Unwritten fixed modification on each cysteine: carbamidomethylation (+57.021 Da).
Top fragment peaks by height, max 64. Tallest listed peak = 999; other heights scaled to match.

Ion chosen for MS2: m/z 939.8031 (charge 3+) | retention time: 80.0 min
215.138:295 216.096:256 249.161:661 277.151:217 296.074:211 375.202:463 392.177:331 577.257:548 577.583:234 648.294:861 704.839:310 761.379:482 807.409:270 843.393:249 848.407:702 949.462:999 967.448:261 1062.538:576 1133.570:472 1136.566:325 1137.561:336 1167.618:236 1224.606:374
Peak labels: 949.462 y10, 648.294 y7, 848.407 y9, 249.161 a2, 1062.538 y11, 577.257 y6, 761.379 y8, 1133.570 y12, 375.202 y4, 392.177 b3, 215.138 int. LT, 807.409 b14++, 277.151 b2
Proposed peptides:
1. LYDVDQVLHTTDVNAALTSIASDGNGK [strong, 90%]
Modifications: none
Monoisotopic mass: 2816.3828 Da
Precursor mass error: +1.6 ppm
Protein's organism: Aspergillus brasiliensis
Measured neutral mass: 2816.387 Da

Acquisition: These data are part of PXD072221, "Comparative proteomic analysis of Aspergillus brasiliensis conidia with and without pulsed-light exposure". Sample species: Aspergillus brasiliensis CBS 101740. Sample details: strain: CBS 101740; material: conidia; treatment: untreated control; dose: 0 J/cm2. Digested with trypsin. Mass spectrometer used: Q Exactive HF.